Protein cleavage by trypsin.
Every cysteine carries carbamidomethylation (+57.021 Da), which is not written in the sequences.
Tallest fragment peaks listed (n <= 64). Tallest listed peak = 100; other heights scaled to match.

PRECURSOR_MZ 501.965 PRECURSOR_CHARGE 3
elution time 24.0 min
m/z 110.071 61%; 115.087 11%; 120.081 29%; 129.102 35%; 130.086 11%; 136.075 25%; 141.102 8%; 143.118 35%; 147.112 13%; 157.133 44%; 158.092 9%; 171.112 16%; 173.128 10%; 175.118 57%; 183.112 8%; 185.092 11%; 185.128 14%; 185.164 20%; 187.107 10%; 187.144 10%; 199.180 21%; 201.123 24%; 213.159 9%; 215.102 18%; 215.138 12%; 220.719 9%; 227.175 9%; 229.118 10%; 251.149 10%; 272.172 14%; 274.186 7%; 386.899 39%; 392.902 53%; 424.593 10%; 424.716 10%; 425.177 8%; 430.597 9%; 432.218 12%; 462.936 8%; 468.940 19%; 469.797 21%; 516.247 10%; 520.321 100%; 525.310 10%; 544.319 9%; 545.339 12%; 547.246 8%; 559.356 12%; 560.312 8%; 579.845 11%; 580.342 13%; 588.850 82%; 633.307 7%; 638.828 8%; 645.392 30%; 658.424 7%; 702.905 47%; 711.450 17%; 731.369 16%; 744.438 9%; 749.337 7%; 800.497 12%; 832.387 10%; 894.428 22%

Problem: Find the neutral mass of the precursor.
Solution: A neutral mass of 1502.873 Da follows from (m/z − 1.00728) × 3.

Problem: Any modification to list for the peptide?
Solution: None.

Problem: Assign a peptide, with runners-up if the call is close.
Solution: VDLHTARPGIVIGR
Probability: 0.99

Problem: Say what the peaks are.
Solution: {"imm(H)": 110.07, "y1-NH3": 158.09, "y1": 175.12, "a2": 187.11, "b2": 215.10, "y11 3+": 392.90, "y12 3+": 430.60, "y13 3+": 468.94, "y9 2+": 469.80, "y10 2+": 520.32, "y11-H2O 2+": 579.85, "y11-H2O 2+ 13C": 580.34, "y11 2+": 588.85, "y12 2+": 645.39, "y13 2+": 702.91, "y7": 711.45}